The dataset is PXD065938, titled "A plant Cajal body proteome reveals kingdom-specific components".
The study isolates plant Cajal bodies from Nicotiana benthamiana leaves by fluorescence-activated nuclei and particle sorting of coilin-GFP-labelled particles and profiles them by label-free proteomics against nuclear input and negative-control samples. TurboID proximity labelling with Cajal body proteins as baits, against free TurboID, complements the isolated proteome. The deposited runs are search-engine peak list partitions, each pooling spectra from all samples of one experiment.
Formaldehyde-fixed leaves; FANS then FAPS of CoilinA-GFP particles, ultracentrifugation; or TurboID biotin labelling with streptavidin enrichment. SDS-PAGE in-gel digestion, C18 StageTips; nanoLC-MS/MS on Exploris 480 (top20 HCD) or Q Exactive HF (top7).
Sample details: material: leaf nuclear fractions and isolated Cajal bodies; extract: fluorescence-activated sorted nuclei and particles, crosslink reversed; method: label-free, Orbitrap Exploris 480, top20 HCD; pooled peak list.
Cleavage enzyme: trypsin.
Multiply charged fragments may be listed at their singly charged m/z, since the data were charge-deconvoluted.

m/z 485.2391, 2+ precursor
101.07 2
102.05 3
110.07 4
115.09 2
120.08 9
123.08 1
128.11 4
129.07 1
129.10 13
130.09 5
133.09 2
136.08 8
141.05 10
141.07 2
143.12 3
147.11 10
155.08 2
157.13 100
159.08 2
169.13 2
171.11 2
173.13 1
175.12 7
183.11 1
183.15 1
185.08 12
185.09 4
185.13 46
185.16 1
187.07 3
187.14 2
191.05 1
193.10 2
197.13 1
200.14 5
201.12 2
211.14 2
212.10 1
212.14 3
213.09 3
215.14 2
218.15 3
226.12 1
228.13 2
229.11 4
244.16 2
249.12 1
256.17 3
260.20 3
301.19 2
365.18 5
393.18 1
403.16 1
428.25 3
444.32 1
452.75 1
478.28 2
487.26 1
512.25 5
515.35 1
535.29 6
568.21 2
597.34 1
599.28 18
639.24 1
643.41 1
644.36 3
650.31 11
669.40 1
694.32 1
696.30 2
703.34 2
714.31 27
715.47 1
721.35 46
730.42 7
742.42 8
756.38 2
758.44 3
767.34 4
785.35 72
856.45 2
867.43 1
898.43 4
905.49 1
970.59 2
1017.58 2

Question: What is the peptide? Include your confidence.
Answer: ALADSFM(ox)AK - high

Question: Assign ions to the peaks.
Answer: 120.08 imm(F); 129.10 y1-H2O; 130.09 y1-NH3; 147.11 y1; 157.13 a2; 159.08 int AD-CO; 185.13 b2; 187.07 int AD; 200.14 y2-H2O; 201.12 y2-NH3; 218.15 y2; 256.17 b3; 301.19 y3-CH4SO; 365.18 y3; 393.18 y7++; 512.25 y4; 535.29 y5-CH4SO; 599.28 y5; 650.31 y6-CH4SO; 696.30 y6-H2O; 714.31 y6; 721.35 y7-CH4SO; 767.34 y7-H2O; 785.35 y7; 898.43 y8

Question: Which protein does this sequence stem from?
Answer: RNA helicase (LOC104238888, A0A1U7XYS9, Nicotiana sylvestris), residues 875 to 883; number of other genes with the same peptide: 1.

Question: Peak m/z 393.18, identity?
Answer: m/z 393.18, ion y7++, the last 7 residues (ADSFMAK), charge 2+.